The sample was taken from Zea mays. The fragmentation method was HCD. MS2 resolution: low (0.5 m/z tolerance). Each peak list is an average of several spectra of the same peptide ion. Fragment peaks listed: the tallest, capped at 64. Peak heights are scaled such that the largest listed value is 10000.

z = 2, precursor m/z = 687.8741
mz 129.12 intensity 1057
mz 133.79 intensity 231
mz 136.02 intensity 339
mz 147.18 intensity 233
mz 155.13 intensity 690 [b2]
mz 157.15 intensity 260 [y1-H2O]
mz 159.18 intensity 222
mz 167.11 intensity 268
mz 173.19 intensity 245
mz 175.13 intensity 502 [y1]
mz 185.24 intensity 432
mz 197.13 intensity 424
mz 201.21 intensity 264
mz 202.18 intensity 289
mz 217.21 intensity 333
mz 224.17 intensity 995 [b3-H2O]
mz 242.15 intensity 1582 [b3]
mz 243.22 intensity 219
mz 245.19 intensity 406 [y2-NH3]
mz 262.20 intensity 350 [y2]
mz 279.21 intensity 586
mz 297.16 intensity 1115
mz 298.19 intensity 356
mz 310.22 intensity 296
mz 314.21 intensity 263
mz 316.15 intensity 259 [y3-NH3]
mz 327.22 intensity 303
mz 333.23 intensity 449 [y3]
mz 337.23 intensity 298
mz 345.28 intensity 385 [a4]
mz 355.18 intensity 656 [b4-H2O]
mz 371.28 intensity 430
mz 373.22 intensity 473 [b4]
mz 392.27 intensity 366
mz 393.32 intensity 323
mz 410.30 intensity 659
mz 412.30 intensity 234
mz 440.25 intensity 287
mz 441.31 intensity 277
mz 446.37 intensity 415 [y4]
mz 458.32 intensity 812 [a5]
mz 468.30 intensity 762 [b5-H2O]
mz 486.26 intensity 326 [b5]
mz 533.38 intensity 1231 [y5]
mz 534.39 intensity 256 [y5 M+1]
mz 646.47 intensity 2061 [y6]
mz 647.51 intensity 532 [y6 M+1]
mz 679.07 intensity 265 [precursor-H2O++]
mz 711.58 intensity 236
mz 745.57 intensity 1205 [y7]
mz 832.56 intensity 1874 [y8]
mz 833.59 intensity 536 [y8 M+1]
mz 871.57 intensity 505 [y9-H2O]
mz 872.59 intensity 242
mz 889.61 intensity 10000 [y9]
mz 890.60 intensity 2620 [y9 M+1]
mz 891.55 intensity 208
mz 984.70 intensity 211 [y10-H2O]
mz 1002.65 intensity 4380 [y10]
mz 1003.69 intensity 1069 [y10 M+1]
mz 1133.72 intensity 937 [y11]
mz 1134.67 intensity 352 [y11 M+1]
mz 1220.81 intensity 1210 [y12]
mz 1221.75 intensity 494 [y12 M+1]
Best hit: GPSMLGSVLSLASR
Certainty: high
Share of listed intensity explained: 78%; Bond coverage: 12 of 13